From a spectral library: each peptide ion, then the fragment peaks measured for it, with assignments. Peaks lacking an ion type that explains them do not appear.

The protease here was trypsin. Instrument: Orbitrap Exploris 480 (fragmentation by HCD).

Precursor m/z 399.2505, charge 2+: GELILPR
159.077 (391) (a2)
175.121 (113) (y1)
187.072 (430) (b2)
199.182 (216) (internal LI-CO)
227.178 (97) (internal LI)
255.147 (164) (y2-NH3)
272.174 (300) (y2)
300.156 (188) (b3)
385.258 (794) (y3)
498.342 (999) (y4)
611.428 (797) (y5)
P(correct): 0.99

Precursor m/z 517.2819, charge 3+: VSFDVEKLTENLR
120.081 (778) (immonium F)
159.114 (300) (a2)
175.121 (124) (y1)
187.109 (390) (b2)
207.115 (181) (internal SF-CO)
235.108 (126) (internal SF)
263.106 (133) (internal FD)
350.136 (299) (internal SFD)
437.265 (162) (y7++)
492.782 (168) (y8-H2O++)
501.784 (106) (y8++)
531.293 (139) (y4)
551.323 (175) (y9++)
608.831 (426) (y10++)
632.339 (519) (y5)
682.370 (438) (y11++)
725.886 (999) (y12++)
745.424 (656) (y6)
873.515 (339) (y7)
1002.561 (343) (y8)
1101.635 (84) (y9)
1216.654 (100) (y10)
P(correct): 0.99

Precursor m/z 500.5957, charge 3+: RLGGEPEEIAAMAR
102.056 (238) (immonium E)
175.121 (284) (y1)
227.104 (74) (internal EP)
356.150 (134) (internal EPE)
377.201 (195) (y3)
448.236 (512) (y4)
485.289 (158) (a5)
513.281 (772) (b5)
519.273 (999) (y5)
632.357 (370) (y6)
711.385 (94) (a7)
739.381 (434) (b7)
761.404 (219) (y7)
840.430 (132) (a8)
868.421 (770) (b8)
P(correct): 0.99